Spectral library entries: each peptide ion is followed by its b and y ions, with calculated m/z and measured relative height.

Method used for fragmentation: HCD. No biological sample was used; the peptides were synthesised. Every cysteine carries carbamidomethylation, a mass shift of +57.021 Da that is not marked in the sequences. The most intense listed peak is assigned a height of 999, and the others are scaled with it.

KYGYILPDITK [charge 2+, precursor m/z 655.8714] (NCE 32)
147.113 383 y1
248.160 450 y2
292.166 200 b2
349.187 33 b3
361.245 266 y3
476.271 33 y4
512.250 100 b4
573.324 999 y5
625.334 133 b5
686.408 383 y6
738.419 266 b6
799.492 266 y7
950.498 300 b8
962.556 83 y8
1019.577 599 y9
1063.582 117 b9
1164.630 83 b10
1182.641 450 y10

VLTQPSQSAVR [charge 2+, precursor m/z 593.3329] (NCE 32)
175.119 40 y1
213.160 210 b2
314.207 50 b3
345.224 10 y3
372.704 100 y7^2+
432.257 40 y4
442.266 10 b4
560.315 20 y5
647.347 50 y6
744.400 999 y7
872.458 80 y8
973.506 190 y9

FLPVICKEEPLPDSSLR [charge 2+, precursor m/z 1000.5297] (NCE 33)
175.119 60 y1
261.160 130 b2
358.213 100 b3
375.235 20 y3
457.281 150 b4
462.267 260 y4
570.365 30 b5
635.836 40 y11^2+
674.347 200 y6
715.851 120 y12^2+
730.396 20 b6
772.393 190 y13^2+
787.431 20 y7
821.927 10 y14^2+
870.453 999 y15^2+
884.484 509 y8
926.995 70 y16^2+
987.533 50 b8
1013.526 230 y9
1116.576 60 b9
1142.569 300 y10
1270.664 200 y11
1326.713 10 b11
1430.694 380 y12
1538.792 20 b13
1543.778 170 y13
1642.847 40 y14
1739.900 100 y15

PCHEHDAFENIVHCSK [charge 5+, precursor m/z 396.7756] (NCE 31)
147.113 50 y1
234.145 40 y2
258.091 50 b2
259.431 70 b6^3+
266.121 190 y4^2+
283.110 10 b7^3+
315.655 170 y5^2+
331.129 160 b5^2+
332.133 10 b8^3+
372.197 40 y6^2+
388.643 999 b6^2+
394.175 310 y3
424.161 649 b7^2+
429.219 30 y7^2+
493.740 10 y8^2+
497.695 100 b8^2+
524.192 60 b4
531.234 360 y4
562.217 30 b9^2+
619.238 10 b10^2+
630.303 160 y5
661.251 20 b5
743.387 20 y6
776.278 30 b6
847.315 70 b7

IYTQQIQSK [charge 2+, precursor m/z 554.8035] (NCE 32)
147.113 60 y1
234.145 170 y2
277.155 250 b2
362.203 190 y3
366.206 20 y6^2+
378.202 40 b3
416.730 40 y7^2+
475.287 200 y4
498.261 30 y8^2+
603.346 210 y5
634.320 50 b5
731.405 180 y6
832.452 999 y7
995.516 300 y8

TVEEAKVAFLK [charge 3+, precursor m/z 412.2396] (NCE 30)
147.113 999 y1
201.123 739 b2
260.197 452 y2
330.166 27 b3
353.237 82 y6^2+
388.755 287 y7^2+
407.265 274 y3
453.276 164 y8^2+
478.302 712 y4
517.798 876 y9^2+
567.332 465 y10^2+
577.371 712 y5
705.466 287 y6
776.503 534 y7
828.446 27 b8
905.545 246 y8
1034.588 55 y9

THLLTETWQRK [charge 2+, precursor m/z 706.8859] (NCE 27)
147.113 20 y1
239.114 999 b2
303.214 40 y2
352.198 839 b3
431.272 50 y3
465.282 250 b4
566.330 50 b5
587.833 190 y9^2+
617.352 100 y4
633.833 140 b10^2+
656.362 270 y10^2+
695.372 80 b6
718.399 160 y5
796.420 30 b7
847.442 240 y6
948.490 599 y7
982.499 20 b8
1061.574 779 y8
1110.558 30 b9
1174.658 899 y9

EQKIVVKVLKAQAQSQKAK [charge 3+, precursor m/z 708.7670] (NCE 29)
147.113 267 y1
218.150 155 y2
258.108 281 b2
346.245 56 y3
480.267 113 y9^2+
499.287 197 b4
544.315 183 y10^2+
561.336 98 y5
600.857 169 y11^2+
650.391 197 y12^2+
689.394 169 y6
697.424 535 b6
714.438 267 y13^2+
760.431 155 y7
763.972 464 y14^2+
813.507 999 y15^2+
870.049 886 y16^2+
888.490 281 y8
890.028 169 b16^2+
934.096 788 y17^2+
959.527 591 y9
1087.622 253 y10
1200.706 98 y11

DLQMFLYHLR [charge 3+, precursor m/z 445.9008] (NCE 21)
229.118 350 b2
288.203 53 y2
351.208 105 y5^2+
357.177 105 b3
424.742 263 y6^2+
490.263 999 y7^2+
554.292 824 y8^2+
588.325 228 y4
701.409 193 y5
848.478 210 y6

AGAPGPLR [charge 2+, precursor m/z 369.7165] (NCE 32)
129.066 370 b2
175.119 160 y1
200.103 90 b3
270.169 879 y5^2+
288.203 20 y2
305.687 10 y6^2+
385.256 330 y3
442.277 859 y4
539.330 999 y5
610.367 50 y6
667.389 110 y7

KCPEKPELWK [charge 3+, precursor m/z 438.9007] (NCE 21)
289.133 182 b2
336.689 545 y5^2+
513.785 999 y8^2+
515.228 182 b4
584.795 182 b9^2+
593.800 818 y9^2+
643.323 91 b5
672.372 363 y5

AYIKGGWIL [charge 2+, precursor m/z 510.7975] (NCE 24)
132.102 529 y1
235.108 210 b2
245.186 130 y2
348.192 30 b3
388.708 50 b7^2+
445.250 50 b8^2+
475.279 10 y8^2+
476.287 10 b4
590.330 20 b6
673.403 150 y6
776.409 999 b7
786.487 470 y7
889.493 729 b8
949.551 20 y8

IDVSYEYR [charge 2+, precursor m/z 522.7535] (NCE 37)
175.119 360 y1
229.118 599 b2
328.187 20 b3
338.182 330 y2
467.225 150 y3
630.288 370 y4
717.320 999 y5
816.389 719 y6
931.416 639 y7